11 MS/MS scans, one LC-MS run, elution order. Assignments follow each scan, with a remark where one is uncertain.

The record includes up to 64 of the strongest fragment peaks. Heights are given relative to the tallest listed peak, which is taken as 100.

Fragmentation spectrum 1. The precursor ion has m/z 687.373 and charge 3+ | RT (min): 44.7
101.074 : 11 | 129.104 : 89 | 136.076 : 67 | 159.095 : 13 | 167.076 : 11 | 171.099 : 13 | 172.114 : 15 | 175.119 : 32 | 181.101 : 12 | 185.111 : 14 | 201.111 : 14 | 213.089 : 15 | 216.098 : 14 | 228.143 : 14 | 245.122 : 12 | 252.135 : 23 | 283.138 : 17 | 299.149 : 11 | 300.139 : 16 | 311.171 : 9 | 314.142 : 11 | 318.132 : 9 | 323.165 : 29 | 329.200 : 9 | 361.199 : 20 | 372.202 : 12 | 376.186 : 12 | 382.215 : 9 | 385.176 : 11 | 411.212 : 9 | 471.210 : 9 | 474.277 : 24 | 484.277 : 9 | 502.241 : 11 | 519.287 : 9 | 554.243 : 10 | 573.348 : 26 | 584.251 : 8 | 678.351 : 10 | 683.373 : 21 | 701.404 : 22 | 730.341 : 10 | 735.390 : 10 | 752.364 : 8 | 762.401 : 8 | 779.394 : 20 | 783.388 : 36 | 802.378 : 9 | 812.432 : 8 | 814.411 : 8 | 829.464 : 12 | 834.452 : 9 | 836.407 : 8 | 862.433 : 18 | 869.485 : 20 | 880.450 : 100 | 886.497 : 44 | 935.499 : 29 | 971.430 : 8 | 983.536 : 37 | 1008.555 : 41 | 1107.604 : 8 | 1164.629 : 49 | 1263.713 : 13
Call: QPAALTNTVGVKPTYGTVSR [90%]
Interpreted peaks: immonium Y (136.076); y1 (175.119); y2-NH3 (245.122); y5 (519.287); b7-H2O (678.351); b15-H2O++ (762.401); b8-H2O (779.394); y7 (783.388); y8-H2O (862.433); y8 (880.450); b10-H2O (935.499); y9 (1008.555); y10 (1107.604); y11 (1164.629); y12 (1263.713)
Probably co-isolated: KAEAESNASTKGESPDYPGQQVIWR/4 at m/z 687.83, with y2 (361.199); y4 (573.348); y5 (701.404); y6 (829.464); y8 (983.536)

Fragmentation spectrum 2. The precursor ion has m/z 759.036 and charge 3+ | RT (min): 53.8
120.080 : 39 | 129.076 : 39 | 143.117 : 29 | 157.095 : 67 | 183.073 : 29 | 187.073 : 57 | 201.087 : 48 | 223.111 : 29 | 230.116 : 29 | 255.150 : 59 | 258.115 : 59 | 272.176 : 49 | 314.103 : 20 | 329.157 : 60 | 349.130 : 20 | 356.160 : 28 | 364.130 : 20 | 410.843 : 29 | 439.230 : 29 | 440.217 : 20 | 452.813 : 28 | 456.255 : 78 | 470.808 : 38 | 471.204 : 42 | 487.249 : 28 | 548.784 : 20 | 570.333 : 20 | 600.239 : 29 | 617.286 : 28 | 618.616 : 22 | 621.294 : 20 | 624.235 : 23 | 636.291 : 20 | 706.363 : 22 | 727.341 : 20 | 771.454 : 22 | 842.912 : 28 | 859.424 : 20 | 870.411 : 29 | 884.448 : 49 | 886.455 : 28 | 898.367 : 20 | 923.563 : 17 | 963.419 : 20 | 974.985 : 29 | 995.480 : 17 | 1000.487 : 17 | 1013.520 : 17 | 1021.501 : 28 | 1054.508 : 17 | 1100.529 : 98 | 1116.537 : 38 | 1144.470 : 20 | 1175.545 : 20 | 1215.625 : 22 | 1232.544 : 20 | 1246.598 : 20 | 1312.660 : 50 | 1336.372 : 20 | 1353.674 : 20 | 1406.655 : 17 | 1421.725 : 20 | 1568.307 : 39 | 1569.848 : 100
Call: AGEAFDDTRVISEGGSNIPSPR [90%]
Interpreted peaks: immonium F (120.080); a3 (230.116); y2-NH3 (255.150); y2 (272.176); y4-NH3 (439.230); y4 (456.255); y9 (884.448); b9 (963.419); y10-H2O (995.480); y19-H2O++ (1000.487); y10 (1013.520); y11 (1100.529); y13 (1312.660); y15 (1569.848)

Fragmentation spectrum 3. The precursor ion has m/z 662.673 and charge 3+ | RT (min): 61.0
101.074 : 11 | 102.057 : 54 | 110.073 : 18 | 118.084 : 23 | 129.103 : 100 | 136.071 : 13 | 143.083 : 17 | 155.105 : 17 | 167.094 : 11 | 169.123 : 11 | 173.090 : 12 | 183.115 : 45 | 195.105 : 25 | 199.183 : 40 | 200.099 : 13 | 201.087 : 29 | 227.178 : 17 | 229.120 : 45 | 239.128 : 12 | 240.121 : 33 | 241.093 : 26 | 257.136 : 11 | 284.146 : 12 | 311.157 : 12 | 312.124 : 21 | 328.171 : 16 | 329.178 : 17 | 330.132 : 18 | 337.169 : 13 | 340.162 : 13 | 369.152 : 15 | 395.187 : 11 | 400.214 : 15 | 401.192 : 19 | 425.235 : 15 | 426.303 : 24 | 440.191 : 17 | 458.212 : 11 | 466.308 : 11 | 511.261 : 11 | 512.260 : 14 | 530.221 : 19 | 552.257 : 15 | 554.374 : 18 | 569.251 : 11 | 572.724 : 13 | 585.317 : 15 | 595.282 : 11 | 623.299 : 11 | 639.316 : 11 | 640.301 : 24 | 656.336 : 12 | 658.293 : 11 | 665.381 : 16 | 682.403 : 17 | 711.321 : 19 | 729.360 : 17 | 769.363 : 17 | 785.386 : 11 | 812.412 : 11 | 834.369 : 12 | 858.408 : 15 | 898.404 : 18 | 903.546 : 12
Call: LLKAQQEAEEAEKAAEEV [60%]
Interpreted peaks: y1 (118.084); a2 (199.183); b2 (227.178); y2-H2O (229.120); b4 (426.303); b5 (554.374)

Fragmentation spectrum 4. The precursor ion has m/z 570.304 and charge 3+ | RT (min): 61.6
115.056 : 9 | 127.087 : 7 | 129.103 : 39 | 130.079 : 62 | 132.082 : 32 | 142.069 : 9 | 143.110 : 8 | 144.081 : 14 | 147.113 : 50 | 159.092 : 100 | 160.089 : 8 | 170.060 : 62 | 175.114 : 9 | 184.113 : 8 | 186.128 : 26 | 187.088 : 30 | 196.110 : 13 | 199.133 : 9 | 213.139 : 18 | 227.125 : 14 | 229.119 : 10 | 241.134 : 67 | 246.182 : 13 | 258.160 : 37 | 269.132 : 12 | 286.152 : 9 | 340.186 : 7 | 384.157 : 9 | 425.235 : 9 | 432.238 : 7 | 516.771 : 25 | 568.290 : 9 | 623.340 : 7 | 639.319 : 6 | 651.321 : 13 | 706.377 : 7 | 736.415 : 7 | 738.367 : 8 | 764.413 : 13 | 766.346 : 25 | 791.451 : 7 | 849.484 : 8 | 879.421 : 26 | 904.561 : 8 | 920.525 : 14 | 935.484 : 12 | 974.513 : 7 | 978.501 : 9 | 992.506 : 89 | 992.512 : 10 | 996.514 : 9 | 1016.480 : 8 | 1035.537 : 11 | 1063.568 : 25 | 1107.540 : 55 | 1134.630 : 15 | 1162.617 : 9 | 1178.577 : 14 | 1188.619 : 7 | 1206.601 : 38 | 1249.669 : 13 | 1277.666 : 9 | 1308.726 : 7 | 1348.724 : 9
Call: WVDGPNRPELLDAVK [90%]
Interpreted peaks: y1-H2O (129.103); y1 (147.113); immonium W (159.092); y2 (246.182); a2 (258.160); b2 (286.152); y4 (432.238); a11 (1249.669); b11 (1277.666); y12 (1308.726)

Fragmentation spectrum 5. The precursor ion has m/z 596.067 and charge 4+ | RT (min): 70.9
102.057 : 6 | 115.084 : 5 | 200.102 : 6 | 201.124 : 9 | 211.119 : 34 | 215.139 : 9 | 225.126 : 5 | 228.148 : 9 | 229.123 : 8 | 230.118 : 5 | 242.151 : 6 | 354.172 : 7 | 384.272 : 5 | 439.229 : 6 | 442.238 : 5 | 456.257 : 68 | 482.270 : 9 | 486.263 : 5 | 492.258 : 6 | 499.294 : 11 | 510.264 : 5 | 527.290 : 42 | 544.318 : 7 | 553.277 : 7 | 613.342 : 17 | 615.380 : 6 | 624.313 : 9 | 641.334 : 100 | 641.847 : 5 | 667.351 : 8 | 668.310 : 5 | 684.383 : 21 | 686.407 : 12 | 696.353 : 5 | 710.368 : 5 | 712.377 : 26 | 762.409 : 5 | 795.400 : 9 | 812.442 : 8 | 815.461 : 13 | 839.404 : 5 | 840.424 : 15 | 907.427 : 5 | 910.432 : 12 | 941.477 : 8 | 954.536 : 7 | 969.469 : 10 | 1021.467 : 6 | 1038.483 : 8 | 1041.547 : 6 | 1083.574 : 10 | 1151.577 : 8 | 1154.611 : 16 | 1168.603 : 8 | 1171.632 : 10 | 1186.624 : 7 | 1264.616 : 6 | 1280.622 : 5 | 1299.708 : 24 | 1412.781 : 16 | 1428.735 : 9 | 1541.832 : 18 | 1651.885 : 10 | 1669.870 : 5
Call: VEIKNENQTLATVTLQNYFR [60%]
Interpreted peaks: immonium E (102.057); a2 (201.124); b2 (229.123); b6-NH3 (696.353); b13-NH3++ (712.377); b14-H2O++ (762.409); y6 (840.424); y7 (941.477); b14 (1541.832)

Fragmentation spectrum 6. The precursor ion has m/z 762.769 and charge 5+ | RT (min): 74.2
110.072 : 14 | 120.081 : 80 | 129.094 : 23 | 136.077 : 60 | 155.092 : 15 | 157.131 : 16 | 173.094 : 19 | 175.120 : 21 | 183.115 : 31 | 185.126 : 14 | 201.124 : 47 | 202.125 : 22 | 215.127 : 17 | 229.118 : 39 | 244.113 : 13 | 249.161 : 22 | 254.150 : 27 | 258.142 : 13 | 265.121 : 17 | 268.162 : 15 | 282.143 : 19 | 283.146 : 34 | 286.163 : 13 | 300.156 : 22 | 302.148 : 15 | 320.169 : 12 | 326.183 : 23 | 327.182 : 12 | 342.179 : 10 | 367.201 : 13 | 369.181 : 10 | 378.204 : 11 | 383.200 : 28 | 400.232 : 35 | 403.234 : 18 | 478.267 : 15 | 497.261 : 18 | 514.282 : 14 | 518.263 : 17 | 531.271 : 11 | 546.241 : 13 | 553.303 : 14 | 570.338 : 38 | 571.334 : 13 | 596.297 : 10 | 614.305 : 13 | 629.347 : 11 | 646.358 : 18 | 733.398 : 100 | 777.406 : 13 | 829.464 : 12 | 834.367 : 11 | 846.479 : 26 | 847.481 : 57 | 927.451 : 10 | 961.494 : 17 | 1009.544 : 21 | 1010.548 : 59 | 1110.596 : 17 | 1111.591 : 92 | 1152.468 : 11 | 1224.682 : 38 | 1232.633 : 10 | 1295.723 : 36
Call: ATFAGTGPDAHRDALAASAGAMFYLNGDVDSLKDGAQK [60%]
Interpreted peaks: immonium H (110.072); immonium F (120.081); immonium Y (136.077); b2 (173.094); DAL internal (300.156); y4 (403.234); y5 (518.263); y6 (646.358); y8 (846.479); y9 (961.494); y12 (1232.633)

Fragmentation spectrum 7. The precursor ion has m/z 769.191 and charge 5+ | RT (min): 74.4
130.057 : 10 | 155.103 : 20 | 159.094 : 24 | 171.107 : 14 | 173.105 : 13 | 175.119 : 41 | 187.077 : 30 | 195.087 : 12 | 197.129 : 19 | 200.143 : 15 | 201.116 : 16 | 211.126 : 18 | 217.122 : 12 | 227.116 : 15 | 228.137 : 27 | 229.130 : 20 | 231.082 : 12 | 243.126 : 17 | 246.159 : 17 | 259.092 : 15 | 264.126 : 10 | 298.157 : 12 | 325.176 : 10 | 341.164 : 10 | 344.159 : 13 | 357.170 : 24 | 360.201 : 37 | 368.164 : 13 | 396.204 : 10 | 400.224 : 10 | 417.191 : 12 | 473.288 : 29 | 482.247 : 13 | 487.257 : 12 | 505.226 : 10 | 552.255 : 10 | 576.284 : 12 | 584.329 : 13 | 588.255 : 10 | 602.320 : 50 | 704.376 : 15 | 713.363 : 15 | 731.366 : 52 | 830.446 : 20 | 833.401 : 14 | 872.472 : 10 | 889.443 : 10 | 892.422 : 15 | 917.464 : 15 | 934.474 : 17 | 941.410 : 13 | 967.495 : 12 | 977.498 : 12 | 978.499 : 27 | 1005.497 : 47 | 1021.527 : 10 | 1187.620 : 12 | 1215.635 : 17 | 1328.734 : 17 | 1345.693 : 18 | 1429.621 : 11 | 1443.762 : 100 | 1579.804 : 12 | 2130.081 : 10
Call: LGVYRDETAPLIDHYGDKIINIEAEGEVEEINAR [90%]
Interpreted peaks: y1 (175.119); IN internal (228.137); y2-NH3 (229.130); y2 (246.159); EE internal (259.092); y3 (360.201); y4 (473.288); y5-H2O (584.329); y5 (602.320); b6 (704.376); y6-H2O (713.363); y6 (731.366); y7 (830.446); b7 (833.401); b16-NH3++ (892.422); b8 (934.474); b9 (1005.497); y18++ (1021.527); b11 (1215.635); b12 (1328.734); b13 (1443.762)

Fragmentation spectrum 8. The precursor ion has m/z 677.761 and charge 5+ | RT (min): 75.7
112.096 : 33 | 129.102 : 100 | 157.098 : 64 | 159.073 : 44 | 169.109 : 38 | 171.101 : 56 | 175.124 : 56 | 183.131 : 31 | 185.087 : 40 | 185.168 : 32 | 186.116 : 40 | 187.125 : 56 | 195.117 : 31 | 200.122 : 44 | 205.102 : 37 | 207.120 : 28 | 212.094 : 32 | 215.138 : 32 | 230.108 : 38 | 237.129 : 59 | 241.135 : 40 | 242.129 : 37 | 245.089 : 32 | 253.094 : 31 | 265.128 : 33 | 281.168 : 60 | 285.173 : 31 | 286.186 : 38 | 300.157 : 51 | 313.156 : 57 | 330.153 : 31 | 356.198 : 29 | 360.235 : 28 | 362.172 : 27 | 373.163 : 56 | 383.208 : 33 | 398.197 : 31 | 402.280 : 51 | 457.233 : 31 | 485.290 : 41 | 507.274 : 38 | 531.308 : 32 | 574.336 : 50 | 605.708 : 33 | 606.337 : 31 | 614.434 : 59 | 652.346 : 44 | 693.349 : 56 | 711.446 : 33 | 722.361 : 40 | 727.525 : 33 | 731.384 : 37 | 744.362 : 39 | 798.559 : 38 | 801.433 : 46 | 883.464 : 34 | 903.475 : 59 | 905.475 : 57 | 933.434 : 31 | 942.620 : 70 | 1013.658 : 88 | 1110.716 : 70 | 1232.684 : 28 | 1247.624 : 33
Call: ADLLKEMESSTGTAPASTGAENLPAGSALLVVKR [90%]
Interpreted peaks: a2 (159.073); y1 (175.124); y2-NH3 (286.186); b3 (300.157); PAGS internal (313.156); y3 (402.280); b8-NH3++ (457.233); y5 (614.434); y6 (727.525); y7 (798.559); b7 (801.433); y9 (942.620); y10 (1013.658); y11 (1110.716)

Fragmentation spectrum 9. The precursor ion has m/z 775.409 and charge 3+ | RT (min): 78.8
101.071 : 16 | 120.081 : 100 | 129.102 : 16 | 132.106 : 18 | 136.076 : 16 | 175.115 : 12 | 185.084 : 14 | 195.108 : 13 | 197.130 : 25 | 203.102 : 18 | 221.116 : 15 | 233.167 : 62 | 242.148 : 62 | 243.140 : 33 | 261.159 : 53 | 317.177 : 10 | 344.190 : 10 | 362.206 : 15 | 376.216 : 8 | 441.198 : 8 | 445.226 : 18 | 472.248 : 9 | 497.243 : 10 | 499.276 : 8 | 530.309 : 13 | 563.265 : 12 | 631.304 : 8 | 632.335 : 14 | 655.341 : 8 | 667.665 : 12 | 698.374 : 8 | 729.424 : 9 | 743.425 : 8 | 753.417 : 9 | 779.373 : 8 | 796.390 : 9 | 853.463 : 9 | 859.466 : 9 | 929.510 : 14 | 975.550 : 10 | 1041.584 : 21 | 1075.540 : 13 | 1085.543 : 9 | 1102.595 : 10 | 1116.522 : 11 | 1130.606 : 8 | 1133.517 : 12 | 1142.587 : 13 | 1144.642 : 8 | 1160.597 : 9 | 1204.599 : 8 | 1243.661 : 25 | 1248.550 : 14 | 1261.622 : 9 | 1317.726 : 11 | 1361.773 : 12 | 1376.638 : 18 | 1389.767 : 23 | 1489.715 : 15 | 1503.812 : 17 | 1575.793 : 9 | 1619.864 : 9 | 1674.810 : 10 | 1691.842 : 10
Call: FLTTIKDRLETANFEGDLQL [90%]
Interpreted peaks: immonium Q (101.071); immonium F (120.081); a2 (233.167); y2-H2O (242.148); b2 (261.159); b3 (362.206); b8 (975.550); a12 (1361.773); b12 (1389.767); b13 (1503.812)

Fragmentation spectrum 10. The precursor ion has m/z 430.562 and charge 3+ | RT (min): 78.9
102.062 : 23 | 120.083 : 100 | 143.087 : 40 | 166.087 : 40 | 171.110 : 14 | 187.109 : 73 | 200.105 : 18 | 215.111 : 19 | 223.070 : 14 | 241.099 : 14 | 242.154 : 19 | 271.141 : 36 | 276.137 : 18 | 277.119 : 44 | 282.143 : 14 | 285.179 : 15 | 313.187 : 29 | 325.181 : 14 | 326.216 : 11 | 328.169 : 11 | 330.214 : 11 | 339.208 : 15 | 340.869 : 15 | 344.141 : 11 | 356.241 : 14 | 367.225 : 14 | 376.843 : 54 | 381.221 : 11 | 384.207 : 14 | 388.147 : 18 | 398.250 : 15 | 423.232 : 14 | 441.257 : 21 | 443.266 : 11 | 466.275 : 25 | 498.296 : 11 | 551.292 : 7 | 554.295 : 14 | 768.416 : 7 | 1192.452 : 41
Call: AAQLGLVDVEQF [90%]
Interpreted peaks: immonium F (120.083); y1 (166.087); b3 (271.141); y2-H2O (276.137); y2-NH3 (277.119); AQL internal (313.187); b5-H2O (423.232); b8 (768.416)

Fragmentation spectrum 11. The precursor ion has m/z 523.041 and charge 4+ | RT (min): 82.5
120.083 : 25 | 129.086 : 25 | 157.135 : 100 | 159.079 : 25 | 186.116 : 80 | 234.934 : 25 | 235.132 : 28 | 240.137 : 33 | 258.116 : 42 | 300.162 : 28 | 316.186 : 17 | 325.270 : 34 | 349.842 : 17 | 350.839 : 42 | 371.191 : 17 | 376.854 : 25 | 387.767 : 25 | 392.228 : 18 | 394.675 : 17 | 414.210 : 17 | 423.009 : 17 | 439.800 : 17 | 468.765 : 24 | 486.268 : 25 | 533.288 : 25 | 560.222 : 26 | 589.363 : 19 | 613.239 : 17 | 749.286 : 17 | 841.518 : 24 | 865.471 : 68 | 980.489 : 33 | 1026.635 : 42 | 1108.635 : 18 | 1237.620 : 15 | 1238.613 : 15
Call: ALDAALALIEKDFGKGAVMR [90%]
Interpreted peaks: immonium F (120.083); a2 (157.135); y7+++ (240.137); b4 (371.191); y5 (533.288); y8 (865.471); y9 (980.489); y11 (1237.620); y11 iso1 (1238.613)

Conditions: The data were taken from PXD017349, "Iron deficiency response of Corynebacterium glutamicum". Derived from Corynebacterium glutamicum ATCC 13032. Conditions of this sample: strain: ATCC 13032; genotype: wild type; material: cells; medium: glucose minimal medium; time: late exponential phase; treatment: regular iron; dose: 36 µM iron. The digestion used trypsin. Measured on TripleTOF 6600.